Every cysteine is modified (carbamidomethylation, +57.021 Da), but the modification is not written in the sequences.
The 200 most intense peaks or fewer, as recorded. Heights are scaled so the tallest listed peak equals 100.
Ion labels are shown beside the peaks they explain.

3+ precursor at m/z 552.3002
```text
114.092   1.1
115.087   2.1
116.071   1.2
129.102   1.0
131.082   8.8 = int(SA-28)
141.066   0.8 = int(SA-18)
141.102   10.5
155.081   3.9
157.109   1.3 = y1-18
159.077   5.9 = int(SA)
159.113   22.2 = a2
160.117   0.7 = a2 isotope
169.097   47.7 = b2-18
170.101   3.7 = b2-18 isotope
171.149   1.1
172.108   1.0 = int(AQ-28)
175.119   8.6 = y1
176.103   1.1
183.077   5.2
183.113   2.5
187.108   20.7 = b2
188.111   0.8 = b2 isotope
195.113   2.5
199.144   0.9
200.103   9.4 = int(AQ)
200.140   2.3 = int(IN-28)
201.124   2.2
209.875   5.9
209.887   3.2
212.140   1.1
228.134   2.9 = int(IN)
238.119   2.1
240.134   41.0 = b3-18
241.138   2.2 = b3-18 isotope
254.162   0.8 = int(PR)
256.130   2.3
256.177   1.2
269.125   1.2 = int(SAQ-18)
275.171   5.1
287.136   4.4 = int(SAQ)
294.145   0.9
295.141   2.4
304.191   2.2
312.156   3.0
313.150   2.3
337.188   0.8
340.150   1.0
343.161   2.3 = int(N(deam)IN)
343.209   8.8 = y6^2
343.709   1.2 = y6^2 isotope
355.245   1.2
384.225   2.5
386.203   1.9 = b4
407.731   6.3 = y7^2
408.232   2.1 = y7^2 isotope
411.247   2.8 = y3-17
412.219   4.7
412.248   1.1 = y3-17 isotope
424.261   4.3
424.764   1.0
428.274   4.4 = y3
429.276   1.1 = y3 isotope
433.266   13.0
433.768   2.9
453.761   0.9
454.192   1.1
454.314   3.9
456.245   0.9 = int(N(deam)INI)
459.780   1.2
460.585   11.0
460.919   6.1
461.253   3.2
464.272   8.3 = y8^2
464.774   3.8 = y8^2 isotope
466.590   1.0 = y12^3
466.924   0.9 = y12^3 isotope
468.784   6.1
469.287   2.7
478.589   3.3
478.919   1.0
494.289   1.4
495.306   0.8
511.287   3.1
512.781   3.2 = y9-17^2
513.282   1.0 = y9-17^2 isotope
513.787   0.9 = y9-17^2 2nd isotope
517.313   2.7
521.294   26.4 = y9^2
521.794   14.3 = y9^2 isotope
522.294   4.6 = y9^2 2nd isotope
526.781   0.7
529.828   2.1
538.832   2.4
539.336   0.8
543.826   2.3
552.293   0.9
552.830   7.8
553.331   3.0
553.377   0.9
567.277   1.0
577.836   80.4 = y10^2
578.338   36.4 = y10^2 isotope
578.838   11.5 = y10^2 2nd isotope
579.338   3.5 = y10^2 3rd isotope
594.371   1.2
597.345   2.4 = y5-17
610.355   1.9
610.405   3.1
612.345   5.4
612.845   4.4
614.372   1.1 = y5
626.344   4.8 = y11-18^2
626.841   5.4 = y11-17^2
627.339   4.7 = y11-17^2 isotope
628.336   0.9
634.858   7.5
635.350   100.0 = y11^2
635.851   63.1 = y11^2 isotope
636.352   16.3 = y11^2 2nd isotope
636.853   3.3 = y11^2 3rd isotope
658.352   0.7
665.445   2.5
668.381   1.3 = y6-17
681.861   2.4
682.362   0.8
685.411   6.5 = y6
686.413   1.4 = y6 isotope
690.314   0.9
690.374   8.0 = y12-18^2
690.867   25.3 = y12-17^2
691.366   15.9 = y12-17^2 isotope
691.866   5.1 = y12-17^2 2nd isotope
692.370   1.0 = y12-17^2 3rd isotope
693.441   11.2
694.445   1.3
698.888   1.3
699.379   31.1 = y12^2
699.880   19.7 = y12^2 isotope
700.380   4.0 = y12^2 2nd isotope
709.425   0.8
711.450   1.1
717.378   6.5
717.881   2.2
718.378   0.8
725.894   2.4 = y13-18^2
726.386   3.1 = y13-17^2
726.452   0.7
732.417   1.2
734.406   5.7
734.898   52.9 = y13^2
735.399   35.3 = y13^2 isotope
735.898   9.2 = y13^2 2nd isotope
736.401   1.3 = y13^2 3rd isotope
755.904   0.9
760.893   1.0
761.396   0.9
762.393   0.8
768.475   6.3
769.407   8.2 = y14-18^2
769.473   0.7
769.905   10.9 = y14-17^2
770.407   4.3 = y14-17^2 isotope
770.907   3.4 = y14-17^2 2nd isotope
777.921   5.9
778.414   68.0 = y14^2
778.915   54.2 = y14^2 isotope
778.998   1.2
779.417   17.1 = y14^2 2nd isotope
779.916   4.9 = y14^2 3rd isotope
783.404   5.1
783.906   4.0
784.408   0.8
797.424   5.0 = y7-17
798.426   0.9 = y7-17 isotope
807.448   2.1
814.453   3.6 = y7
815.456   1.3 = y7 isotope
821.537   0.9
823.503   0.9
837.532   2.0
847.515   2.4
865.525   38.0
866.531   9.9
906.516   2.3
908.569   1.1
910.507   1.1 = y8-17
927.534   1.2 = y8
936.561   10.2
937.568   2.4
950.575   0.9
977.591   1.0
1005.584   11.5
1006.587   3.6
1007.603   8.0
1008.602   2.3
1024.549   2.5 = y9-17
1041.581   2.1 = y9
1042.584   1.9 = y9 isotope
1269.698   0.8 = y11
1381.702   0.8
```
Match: VSAQN(deam)INIEASVPRR
Certainty: very high
Molecular formula: C69H119N23O24
Calculated mass: 1653.8798 Da
Intensity explained: 74%
Bond coverage: 12 of 14
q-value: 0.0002
Protein's organism: Synechocystis sp.
Order taken from the database: S11-V12, P13-R14

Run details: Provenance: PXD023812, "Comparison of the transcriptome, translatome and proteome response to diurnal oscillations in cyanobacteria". Sample source (organism): Synechocystis sp. PCC 6803 substr. GT-I. The sample: strain: PCC 6803 substrain GT-I; material: cells; medium: BG-11; setting: turbidostat photobioreactor, artificial day-night light regime, 7% CO2. Protease for the digest: trypsin. The instrument in this experiment was Q Exactive HF; ions were fragmented by HCD.